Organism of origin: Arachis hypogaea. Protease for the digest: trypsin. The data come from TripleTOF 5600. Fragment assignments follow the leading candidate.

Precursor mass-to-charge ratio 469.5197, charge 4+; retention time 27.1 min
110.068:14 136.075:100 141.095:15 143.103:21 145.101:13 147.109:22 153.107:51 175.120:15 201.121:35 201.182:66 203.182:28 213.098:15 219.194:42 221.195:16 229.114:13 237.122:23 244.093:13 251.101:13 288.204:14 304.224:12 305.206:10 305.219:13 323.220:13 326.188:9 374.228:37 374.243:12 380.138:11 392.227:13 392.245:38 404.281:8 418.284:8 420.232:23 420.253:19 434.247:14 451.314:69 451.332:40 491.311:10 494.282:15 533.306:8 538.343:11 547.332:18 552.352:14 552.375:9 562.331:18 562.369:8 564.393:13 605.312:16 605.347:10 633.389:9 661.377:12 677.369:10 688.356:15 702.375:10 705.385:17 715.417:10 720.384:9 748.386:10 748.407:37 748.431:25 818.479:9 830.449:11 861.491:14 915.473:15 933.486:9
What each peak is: {"immonium Y": 136.075, "int(GAD)": 244.093, "b1": 392.245, "y1": 451.314, "y2": 552.375, "b4": 633.389, "y10-NH3++": 677.369, "y3": 715.417, "b5": 748.407, "y4": 830.449, "b6": 861.491}
Sequences that fit:
1. [+304.2054]-SLGADLAIDYTK[+304.2054] (firm, 99%)
Modified residues: an iTRAQ 8-plex tag on the N-terminus and an iTRAQ 8-plex tag on K12
Calculated mass: 1874.0611 Da
Precursor error: -6.0 ppm
Share of listed intensity explained: 26%
Cleavages seen: 8 of 11
Measured neutral mass: 1874.050 Da